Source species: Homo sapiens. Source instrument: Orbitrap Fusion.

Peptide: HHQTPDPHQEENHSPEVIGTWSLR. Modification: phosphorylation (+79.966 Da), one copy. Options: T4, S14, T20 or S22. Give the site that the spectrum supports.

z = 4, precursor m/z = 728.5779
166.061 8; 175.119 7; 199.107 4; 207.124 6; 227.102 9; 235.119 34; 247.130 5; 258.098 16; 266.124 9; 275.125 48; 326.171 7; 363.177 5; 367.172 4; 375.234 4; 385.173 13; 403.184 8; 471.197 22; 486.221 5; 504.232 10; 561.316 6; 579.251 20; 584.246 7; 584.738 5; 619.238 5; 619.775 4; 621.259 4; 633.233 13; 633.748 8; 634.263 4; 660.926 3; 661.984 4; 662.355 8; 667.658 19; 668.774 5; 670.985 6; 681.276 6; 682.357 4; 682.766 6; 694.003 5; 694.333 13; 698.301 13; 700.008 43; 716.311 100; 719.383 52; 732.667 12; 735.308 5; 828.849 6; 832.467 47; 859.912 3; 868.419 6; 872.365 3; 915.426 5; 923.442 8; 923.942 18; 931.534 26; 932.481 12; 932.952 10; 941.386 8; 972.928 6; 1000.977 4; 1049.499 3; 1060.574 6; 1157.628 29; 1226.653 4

The modified residue is S14: HHQTPDPHQEENHS[+79.9663]PEVIGTWSLR. The ion evidence from y6 at 719.383, y7 at 832.467 and y10 at 1157.628 matches a modified S14 and not a modification on T20. S14 fits y6 at 719.383, y7 at 832.467 and y10 at 1157.628; the alternative, S22, fails to. b4 at 504.232, b6 at 716.311 and y18³⁺ at 732.667 can be matched with the modification on S14, but not with it on T4.

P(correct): 99%
Annotation: [(175.119, "y1"), (199.107, "TP internal"), (207.124, "PH-CO internal"), (227.102, "PE internal"), (235.119, "PH internal"), (247.130, "a2"), (266.124, "HQ internal"), (275.125, "b2"), (326.171, "PEV internal"), (363.177, "PHQ internal"), (367.172, "HQT internal"), (375.234, "y3"), (385.173, "b3-H2O"), (403.184, "b3"), (486.221, "b4-H2O"), (504.232, "b4"), (561.316, "y4"), (621.259, "PHQEE internal"), (660.926, "b16³⁺"), (662.355, "y5"), (682.357, "y12-H3PO4²⁺"), (698.301, "b6-H2O"), (716.311, "b6"), (719.383, "y6"), (732.667, "y18³⁺"), (735.308, "PHQEEN internal"), (828.849, "b14-H3PO4²⁺"), (832.467, "y7"), (868.419, "y15-H3PO4²⁺"), (931.534, "y8"), (972.928, "y16-NH3²⁺"), (1000.977, "y17-H3PO4²⁺"), (1049.499, "y18-H3PO4²⁺"), (1060.574, "y9"), (1157.628, "y10"), (1226.653, "y11-H3PO4")]